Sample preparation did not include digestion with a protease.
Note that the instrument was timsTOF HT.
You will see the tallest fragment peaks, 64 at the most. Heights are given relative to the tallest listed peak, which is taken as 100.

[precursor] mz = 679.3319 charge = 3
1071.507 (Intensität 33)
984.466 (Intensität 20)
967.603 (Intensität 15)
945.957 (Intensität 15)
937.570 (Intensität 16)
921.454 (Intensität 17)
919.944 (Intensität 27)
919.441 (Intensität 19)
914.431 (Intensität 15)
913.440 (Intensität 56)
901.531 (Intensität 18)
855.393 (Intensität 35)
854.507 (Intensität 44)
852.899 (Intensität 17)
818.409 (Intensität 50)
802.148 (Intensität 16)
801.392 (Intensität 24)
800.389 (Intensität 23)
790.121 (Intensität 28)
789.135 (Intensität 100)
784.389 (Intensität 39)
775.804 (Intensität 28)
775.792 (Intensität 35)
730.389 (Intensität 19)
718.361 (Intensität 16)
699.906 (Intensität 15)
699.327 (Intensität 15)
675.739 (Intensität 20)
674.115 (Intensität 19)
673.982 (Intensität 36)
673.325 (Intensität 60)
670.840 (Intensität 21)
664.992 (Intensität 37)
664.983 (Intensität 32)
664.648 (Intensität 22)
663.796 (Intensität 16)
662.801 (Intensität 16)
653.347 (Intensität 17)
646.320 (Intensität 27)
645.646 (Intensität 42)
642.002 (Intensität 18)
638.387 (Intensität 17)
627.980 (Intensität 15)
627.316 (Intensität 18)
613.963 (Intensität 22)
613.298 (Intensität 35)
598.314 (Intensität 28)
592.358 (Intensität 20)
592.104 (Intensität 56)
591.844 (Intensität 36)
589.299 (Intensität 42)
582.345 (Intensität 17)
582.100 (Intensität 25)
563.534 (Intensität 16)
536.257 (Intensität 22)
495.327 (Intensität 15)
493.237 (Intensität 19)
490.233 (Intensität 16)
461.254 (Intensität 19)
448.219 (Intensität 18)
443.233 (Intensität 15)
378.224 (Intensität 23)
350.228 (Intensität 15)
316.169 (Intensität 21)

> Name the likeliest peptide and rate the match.
1) TPKFDQTFSAEWHQWK [near certain]

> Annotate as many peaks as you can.
precursor-H2O 3+ 673.325
y6 913.440
b7 818.409
b5 589.299
y15 3+ 645.646
y5 784.389
y14 3+ 613.298
y13 2+ 855.393
y8 1071.507
y4 598.314
y14 2+ isotope 919.944
y8 2+ 536.257
y2-NH3 316.169
y7 984.466
y14 2+ 919.441
y3 461.254
y6-H2O 2+ 448.219